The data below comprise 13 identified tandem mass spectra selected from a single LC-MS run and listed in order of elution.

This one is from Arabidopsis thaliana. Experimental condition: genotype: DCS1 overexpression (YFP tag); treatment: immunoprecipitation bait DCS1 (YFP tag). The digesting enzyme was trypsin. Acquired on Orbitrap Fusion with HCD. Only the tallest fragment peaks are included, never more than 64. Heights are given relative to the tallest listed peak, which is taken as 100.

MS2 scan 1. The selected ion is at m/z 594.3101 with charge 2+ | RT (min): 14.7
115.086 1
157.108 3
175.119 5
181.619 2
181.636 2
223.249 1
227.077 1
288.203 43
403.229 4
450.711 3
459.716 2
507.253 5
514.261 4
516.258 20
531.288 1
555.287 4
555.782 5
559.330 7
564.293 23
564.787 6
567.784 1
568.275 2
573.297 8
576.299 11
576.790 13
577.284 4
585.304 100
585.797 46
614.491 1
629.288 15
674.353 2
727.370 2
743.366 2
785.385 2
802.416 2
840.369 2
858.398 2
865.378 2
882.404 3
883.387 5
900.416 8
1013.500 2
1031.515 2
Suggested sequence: REVEDRDIR, secure
Calculated monoisotopic mass: 1186.6054 Da | Intensity explained: 73% | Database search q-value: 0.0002
Assignments: y1-H2O 157.11; y1 175.12; y2 288.20; y3 403.23; b7^2 450.71; b8^2 507.25; b4 514.26; y8^2 516.26; y4 559.33; prec-H2O^2 585.30; prec-NH3^2 585.80; b5 629.29; y5 674.35; b6 785.39; b7-H2O 882.40; b7-NH3 883.39; b7 900.42; b8 1013.50; y8 1031.52

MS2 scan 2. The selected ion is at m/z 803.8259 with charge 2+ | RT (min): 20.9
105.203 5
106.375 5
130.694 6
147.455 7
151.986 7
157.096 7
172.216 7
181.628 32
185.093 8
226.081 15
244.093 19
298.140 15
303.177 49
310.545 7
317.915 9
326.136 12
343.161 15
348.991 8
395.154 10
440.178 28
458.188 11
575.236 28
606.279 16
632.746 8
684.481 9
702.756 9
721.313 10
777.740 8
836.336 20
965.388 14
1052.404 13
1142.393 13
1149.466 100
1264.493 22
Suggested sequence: QDVDPSEDDSTDQR, secure
Calculated monoisotopic mass: 1605.6391 Da | Intensity explained: 72% | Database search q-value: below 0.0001
Assignments: internal PS-CO 157.10; internal PS 185.09; b2-H2O 226.08; b2 244.09; y2 303.18; b3-NH3 326.14; b3 343.16; b4-H2O 440.18; b4 458.19; y10^2 575.24; y5 606.28; y11^2 632.75; y6 721.31; y7 836.34; y8 965.39; y9 1052.40; y10 1149.47; y11 1264.49

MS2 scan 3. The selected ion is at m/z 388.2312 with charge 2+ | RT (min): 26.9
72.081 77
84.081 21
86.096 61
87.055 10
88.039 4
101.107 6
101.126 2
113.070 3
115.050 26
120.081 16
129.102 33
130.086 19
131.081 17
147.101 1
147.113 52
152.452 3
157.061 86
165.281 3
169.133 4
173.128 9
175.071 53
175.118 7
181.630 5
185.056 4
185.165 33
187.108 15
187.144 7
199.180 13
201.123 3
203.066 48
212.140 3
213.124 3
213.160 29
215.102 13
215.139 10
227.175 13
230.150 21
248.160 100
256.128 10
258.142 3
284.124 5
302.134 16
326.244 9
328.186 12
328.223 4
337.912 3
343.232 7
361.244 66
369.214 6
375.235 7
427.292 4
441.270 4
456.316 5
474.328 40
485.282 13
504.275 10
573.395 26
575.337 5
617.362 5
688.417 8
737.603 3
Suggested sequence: SDVILTK, secure
Calculated monoisotopic mass: 774.4487 Da | Intensity explained: 76% | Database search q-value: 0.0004
Assignments: imm(V) 72.08; imm(K-NH3) 84.08; imm(L/I) 86.10; imm(D) 88.04; imm(K) 101.11; y1-H2O 129.10; y1-NH3 130.09; y1 147.11; a2 175.07; b2-H2O 185.06; internal VI-CO 185.17; internal DV-CO 187.11; internal LT-CO 187.14; internal IL-CO 199.18; b2 203.07; internal VI 213.16; internal DV 215.10; internal LT 215.14; internal IL 227.18; y2-H2O 230.15; y2 248.16; b3-H2O 284.12; b3 302.13; internal VIL 326.24; internal DVI 328.19; internal ILT 328.22; y3-H2O 343.23; y3 361.24; internal VILT 427.29; internal DVIL 441.27; y4-H2O 456.32; y4 474.33; y5 573.40; y6 688.42

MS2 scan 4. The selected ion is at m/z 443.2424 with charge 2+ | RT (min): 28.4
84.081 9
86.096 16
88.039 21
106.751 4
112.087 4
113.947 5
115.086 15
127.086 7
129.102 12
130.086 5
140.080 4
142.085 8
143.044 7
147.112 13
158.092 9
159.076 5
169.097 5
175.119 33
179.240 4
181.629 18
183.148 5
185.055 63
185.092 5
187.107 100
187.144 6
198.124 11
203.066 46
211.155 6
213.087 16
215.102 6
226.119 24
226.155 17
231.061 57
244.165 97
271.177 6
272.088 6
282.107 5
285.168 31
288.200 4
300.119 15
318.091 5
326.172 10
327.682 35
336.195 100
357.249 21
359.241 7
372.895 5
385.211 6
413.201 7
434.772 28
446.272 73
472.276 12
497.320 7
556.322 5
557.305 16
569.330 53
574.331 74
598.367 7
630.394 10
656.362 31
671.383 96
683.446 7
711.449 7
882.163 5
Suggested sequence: DVPQSALR, secure
Calculated monoisotopic mass: 884.4716 Da | Intensity explained: 48% | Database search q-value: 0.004
Assignments: imm(L/I) 86.10; a1 88.04; imm(R-NH3) 112.09; y1-NH3 158.09; internal SA 159.08; y1 175.12; a2 187.11; internal PQ-CO 198.12; b2 215.10; internal PQ 226.12; y2-NH3 271.18; y2 288.20; y6-NH3^2 327.68; y6^2 336.20; y3 359.24; y4 446.27; y5-H2O 556.32; y5-NH3 557.31; y5 574.33; y6 671.38
Probable co-eluting peptide: DDSPDLPK, charge 2, m/z 443.71; its peaks: y1 147.11; b2 231.06; y2 244.17; b3 318.09; y3 357.25; y4 472.28; y5 569.33; y6 656.36

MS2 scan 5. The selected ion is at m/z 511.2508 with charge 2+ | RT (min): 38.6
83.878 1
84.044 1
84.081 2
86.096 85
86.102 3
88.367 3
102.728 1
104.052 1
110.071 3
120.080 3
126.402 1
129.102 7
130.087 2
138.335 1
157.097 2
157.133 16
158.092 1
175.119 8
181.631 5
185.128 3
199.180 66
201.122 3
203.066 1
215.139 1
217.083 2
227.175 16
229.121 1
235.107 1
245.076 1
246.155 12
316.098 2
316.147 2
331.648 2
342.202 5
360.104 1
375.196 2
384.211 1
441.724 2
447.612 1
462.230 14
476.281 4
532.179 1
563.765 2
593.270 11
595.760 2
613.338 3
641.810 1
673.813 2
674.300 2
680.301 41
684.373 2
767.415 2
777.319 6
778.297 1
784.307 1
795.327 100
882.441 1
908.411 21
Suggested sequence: LLDSMSEAR, secure
Calculated monoisotopic mass: 1020.4910 Da | Intensity explained: 81% | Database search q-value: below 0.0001
Assignments: imm(E-H2O) 84.04; imm(L/I) 86.10; imm(M) 104.05; y1-NH3 158.09; y1 175.12; a2 199.18; internal DS 203.07; internal SE 217.08; b2 227.18; y2 246.16; internal LDS 316.15; y6-H2O^2 331.65; b3 342.20; y3 375.20; y4 462.23; y5 593.27; y6 680.30; y7-H2O 777.32; y7-NH3 778.30; y7 795.33; y8 908.41

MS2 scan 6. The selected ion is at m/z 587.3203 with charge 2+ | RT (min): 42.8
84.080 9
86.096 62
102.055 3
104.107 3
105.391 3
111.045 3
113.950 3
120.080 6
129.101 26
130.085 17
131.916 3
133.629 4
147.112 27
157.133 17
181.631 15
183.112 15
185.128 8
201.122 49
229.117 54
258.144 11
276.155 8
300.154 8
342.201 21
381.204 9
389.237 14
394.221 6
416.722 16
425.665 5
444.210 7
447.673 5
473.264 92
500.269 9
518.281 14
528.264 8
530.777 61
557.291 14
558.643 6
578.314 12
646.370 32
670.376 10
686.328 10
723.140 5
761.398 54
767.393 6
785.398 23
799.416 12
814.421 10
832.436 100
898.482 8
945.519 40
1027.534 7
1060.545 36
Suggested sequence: LDLADKELEK, secure
Calculated monoisotopic mass: 1172.6289 Da | Intensity explained: 87% | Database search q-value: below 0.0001
Assignments: imm(K-NH3) 84.08; imm(L/I) 86.10; imm(E) 102.06; y1-H2O 129.10; y1-NH3 130.09; y1 147.11; internal LA-CO 157.13; internal LA 185.13; a2 201.12; b2 229.12; y2-H2O 258.14; y2 276.16; internal DLA 300.15; b3 342.20; y6^2 381.20; y3 389.24; y7^2 416.72; y8^2 473.26; y4-H2O 500.27; y4 518.28; b5 528.26; y9^2 530.78; prec-H2O^2 578.31; y5 646.37; y6 761.40; b7-H2O 767.39; b7 785.40; y7-H2O 814.42; y7 832.44; b8 898.48; y8 945.52; b9 1027.53; y9 1060.55

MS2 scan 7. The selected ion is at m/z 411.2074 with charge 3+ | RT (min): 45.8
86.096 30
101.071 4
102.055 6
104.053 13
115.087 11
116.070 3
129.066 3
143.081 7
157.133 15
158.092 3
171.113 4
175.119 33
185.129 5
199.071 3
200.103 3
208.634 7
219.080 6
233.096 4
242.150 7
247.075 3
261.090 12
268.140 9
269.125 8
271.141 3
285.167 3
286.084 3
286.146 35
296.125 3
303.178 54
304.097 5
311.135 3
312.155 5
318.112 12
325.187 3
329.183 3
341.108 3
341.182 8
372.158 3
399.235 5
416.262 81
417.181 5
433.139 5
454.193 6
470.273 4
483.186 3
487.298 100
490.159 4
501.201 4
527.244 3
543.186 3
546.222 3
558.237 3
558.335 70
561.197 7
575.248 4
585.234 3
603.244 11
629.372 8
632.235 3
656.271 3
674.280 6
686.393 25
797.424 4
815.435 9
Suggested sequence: IGDMEGAAAIQR, secure
Calculated monoisotopic mass: 1230.6027 Da | Intensity explained: 82% | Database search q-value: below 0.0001
Assignments: imm(L/I) 86.10; imm(Q) 101.07; imm(E) 102.06; imm(M) 104.05; internal AA-CO 115.09; internal GA 129.07; internal AA 143.08; internal AI-CO 157.13; y1-NH3 158.09; b2 171.11; y1 175.12; internal AI 185.13; internal GAA 200.10; y3^2 208.63; internal DM-CO 219.08; internal ME-CO 233.10; internal IQ 242.15; internal DM 247.08; internal ME 261.09; internal GAAA 271.14; y2-H2O 285.17; y2 303.18; internal GDM 304.10; internal MEG 318.11; y3-NH3 399.24; y3 416.26; b4 417.18; internal GDME 433.14; y4-NH3 470.27; y4 487.30; b5 546.22; y5 558.34; a6 575.25; b6-H2O 585.23; b6 603.24; y6 629.37; b7-H2O 656.27; b7 674.28; y7 686.39; y8-H2O 797.42; y8 815.44

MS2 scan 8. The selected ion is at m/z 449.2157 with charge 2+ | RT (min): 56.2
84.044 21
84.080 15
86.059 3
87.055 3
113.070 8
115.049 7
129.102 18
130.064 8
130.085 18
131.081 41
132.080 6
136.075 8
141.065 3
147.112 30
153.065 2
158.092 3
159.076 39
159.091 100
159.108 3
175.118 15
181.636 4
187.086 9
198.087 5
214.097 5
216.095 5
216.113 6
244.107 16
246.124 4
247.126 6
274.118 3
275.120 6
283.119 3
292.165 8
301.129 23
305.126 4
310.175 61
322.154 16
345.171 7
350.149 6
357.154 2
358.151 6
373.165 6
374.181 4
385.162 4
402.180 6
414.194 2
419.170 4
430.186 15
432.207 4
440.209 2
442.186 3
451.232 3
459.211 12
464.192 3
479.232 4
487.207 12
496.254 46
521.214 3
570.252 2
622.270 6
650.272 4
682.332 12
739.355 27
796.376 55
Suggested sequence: TGGWWYK, secure
Calculated monoisotopic mass: 896.4181 Da | Intensity explained: 79% | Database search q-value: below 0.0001
Assignments: imm(K-NH3) 84.08; internal GG-CO 87.06; internal GG 115.05; y1-H2O 129.10; y1-NH3 130.09; a2 131.08; imm(Y) 136.08; b2-H2O 141.07; y1 147.11; b2 159.08; imm(W) 159.09; b3-H2O 198.09; b3 216.10; internal GW-CO 216.11; internal GW 244.11; y2-H2O 292.17; internal GGW 301.13; y2 310.18; internal WY-CO 322.15; internal WW-CO 345.17; internal WY 350.15; internal WW 373.17; a4 374.18; b4 402.18; internal GWW 430.19; prec-H2O^2 440.21; y3-NH3 479.23; internal GGWW 487.21; y3 496.25; y4 682.33; y5 739.36; y6 796.38

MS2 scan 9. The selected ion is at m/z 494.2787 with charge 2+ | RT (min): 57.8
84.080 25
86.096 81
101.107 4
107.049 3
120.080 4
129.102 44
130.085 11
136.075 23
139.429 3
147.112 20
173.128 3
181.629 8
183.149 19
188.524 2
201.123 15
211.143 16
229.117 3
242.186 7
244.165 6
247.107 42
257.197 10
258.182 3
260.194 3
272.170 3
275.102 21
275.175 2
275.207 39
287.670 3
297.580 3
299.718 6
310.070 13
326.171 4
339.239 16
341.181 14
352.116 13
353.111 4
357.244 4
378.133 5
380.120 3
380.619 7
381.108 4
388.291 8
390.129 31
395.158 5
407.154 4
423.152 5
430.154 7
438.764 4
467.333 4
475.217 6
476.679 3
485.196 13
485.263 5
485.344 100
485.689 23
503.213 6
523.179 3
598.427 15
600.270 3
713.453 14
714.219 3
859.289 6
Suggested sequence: (-17.03)-QYDLPIKK, secure
Calculated monoisotopic mass: 986.5437 Da | Intensity explained: 76% | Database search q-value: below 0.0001
Assignments: imm(K-NH3) 84.08; imm(L/I) 86.10; imm(K) 101.11; y1-H2O 129.10; y1-NH3 130.09; imm(Y) 136.08; y1 147.11; internal LP-CO 183.15; internal DL-CO 201.12; internal LP 211.14; internal DL 229.12; internal IK 242.19; a2 247.11; y2-H2O 257.20; y2-NH3 258.18; b2 275.10; y2 275.21; y5^2 299.72; internal DLP 326.17; internal PIK 339.24; y3 388.29; b3 390.13; y7^2 438.76; y4-H2O 467.33; a4 475.22; y4 485.34; b4 503.21; y5 598.43; b5 600.27; y6 713.45

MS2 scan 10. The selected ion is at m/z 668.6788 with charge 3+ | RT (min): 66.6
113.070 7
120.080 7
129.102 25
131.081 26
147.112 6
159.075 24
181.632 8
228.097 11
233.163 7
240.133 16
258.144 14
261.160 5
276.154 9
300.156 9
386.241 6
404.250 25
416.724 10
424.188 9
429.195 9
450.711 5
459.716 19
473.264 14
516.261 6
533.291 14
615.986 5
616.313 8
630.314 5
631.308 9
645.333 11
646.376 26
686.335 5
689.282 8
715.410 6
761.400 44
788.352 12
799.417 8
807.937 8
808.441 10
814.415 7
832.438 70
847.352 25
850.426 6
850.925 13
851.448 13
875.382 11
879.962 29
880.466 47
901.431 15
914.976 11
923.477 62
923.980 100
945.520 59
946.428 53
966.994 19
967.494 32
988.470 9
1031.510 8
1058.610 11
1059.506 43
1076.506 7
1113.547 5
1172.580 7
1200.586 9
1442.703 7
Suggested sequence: ASSGSADRDVILADLEKEK, secure
Calculated monoisotopic mass: 2003.0171 Da | Intensity explained: 78% | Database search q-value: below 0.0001
Assignments: y1-H2O 129.10; a2 131.08; y1 147.11; b2 159.08; b3-H2O 228.10; y2-H2O 258.14; y2 276.15; internal LAD 300.16; y3-H2O 386.24; y3 404.25; y7^2 416.72; internal ADLE 429.20; y8^2 473.26; y4-NH3 516.26; y4 533.29; y17^3 615.99; y5 646.38; y6 761.40; y14-NH3^2 799.42; y14^2 807.94; y14^2 iso1 808.44; y7 832.44; b9 847.35; y15^2 851.45; y16^2 879.96; y16^2 iso1 880.47; y17^2 923.48; y17^2 iso1 923.98; y8 945.52; b10 946.43; y18^2 966.99; y18^2 iso1 967.49; a11 1031.51; y9 1058.61; b11 1059.51; b12 1172.58

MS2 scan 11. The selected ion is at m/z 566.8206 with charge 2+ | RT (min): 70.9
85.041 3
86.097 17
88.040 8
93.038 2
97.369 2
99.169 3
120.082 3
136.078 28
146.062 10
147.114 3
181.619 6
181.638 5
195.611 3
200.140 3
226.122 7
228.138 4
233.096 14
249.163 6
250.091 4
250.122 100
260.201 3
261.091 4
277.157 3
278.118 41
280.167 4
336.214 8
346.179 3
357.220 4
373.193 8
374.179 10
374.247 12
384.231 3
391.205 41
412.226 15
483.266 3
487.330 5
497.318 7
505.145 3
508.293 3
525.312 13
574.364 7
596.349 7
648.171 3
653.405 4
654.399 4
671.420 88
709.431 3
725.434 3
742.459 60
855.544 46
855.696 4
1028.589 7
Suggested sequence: NYLAPSLNIK, secure
Calculated monoisotopic mass: 1131.6288 Da | Intensity explained: 81% | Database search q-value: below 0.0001
Assignments: imm(L/I) 86.10; imm(Y) 136.08; y1 147.11; internal LN 228.14; internal YL-CO 249.16; a2 250.12; y2 260.20; b2-NH3 261.09; internal YL 277.16; b2 278.12; y6^2 336.21; y3-NH3 357.22; b3-H2O 373.19; b3-NH3 374.18; y3 374.25; b3 391.21; internal PSLN 412.23; y4 487.33; internal PSLNI 525.31; y5 574.36; y6-H2O 653.41; y6-NH3 654.40; y6 671.42; y7-NH3 725.43; y7 742.46; y8 855.54

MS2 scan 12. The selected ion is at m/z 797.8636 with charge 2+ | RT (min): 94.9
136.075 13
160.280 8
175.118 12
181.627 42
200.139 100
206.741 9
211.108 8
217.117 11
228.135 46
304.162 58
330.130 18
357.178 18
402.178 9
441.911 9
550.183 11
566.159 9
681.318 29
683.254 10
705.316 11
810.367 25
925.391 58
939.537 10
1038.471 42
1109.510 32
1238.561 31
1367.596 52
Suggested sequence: NIEEAIDEYVDER, secure
Calculated monoisotopic mass: 1593.7158 Da | Intensity explained: 80% | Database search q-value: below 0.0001
Assignments: imm(Y) 136.08; y1 175.12; a2 200.14; b2-NH3 211.11; b2 228.14; y2 304.16; internal EEA 330.13; b3 357.18; y5 681.32; y6 810.37; y7 925.39; y8 1038.47; y9 1109.51; y10 1238.56; y11 1367.60

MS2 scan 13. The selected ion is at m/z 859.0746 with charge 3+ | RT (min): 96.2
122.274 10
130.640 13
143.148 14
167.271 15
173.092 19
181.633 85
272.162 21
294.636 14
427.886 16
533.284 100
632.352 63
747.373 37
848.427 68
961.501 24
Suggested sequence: TAVLEAPDVDNGESSEITDVPNFR, probable
Calculated monoisotopic mass: 2574.2086 Da | Intensity explained: 62% | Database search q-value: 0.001
Assignments: b2 173.09; b3 272.16; y4 533.28; y5 632.35; y6 747.37; y7 848.43